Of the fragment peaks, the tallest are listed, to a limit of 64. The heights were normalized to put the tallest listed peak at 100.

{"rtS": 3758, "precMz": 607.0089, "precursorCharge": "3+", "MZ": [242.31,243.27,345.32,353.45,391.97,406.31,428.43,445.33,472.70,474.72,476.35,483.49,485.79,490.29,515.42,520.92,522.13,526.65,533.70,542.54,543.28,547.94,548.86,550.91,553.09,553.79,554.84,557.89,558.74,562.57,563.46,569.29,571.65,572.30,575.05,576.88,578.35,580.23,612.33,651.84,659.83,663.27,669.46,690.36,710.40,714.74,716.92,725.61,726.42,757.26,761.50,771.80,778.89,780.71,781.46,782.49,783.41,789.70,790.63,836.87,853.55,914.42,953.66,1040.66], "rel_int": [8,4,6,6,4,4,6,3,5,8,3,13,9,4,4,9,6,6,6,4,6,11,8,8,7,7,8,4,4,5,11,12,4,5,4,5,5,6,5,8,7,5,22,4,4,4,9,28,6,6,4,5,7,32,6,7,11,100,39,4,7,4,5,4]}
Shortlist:
  LQQLIEALKGTAFSSGR (secure, 99%)
Modifications: none; Theoretical neutral mass: 1817.9999 Da; Error: +2.7 ppm; Matched intensity: 36%; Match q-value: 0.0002; Precursor neutral mass: 1818.005 Da; Residues the ladder does not order: L1-Q2, Q3-L4, I5-K9, G10-F13, S14-R17
Fragment ions:
242.31	b2
391.97	y8(2+)
406.31	y4
483.49	b4
547.94	y11(2+) or b10(2+)
725.61	b6 or y14(2+)
780.71	y15-H2O(2+)
782.49	y8
789.70	y15(2+)

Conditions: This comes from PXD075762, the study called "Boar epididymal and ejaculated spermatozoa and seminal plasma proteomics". Taxonomy: Sus scrofa domesticus. Sample conditions: strain: Pietrain; material: ejaculated spermatozoa; health: mature fertile; fraction: gel band 3; extract: SDS extraction, SDS-PAGE in-gel tryptic digest. The peptides come from proteins digested with trypsin. Mass spectrometer LTQ Orbitrap Velos, fragmentation CID. Fragment masses are of low resolution, good to about 0.5 m/z.